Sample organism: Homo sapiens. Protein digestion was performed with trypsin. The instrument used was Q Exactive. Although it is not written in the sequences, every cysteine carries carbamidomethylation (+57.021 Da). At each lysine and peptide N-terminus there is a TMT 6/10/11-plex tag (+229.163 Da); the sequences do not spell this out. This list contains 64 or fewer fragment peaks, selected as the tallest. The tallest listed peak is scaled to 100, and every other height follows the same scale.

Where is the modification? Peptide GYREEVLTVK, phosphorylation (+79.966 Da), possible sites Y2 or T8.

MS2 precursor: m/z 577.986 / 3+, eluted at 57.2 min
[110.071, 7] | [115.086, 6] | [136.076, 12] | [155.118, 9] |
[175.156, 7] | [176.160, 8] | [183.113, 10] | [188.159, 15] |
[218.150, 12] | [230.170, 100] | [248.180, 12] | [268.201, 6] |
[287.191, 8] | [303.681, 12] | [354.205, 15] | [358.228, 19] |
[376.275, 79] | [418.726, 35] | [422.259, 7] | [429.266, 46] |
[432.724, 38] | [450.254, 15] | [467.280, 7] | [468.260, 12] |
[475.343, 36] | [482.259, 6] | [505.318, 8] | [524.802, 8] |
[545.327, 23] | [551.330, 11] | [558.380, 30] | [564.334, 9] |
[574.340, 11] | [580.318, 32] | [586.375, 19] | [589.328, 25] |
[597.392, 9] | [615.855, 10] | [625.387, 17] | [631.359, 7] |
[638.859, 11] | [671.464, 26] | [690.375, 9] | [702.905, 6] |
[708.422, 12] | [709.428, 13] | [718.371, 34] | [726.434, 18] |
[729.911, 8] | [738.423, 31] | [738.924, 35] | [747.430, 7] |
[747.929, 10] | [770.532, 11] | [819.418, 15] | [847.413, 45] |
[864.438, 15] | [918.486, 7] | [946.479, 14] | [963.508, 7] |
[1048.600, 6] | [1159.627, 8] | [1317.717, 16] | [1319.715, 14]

With the modification on T8 there is a fit to b5²⁺ at 432.724, b2 at 450.254 and b5 at 864.438; with it on Y2 there is not. So it is T8: GYREEVLT[+79.9663]VK.

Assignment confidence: 99%
Peak assignments:
136.076 Imm-Y
230.170 whole tag
287.191 b1
303.681 b3²⁺
376.275 y1
422.259 a2
432.724 b5²⁺
450.254 b2
475.343 y2
482.259 b6²⁺
545.327 precursor-H3PO4³⁺
558.380 y3-H3PO4
580.318 b8-H3PO4²⁺
589.328 b3-NH3
671.464 y4-H3PO4
718.371 b4-NH3
770.532 y5-H3PO4
847.413 b5-NH3
864.438 b5
946.479 b6-NH3
963.508 b6
1159.627 b8-H3PO4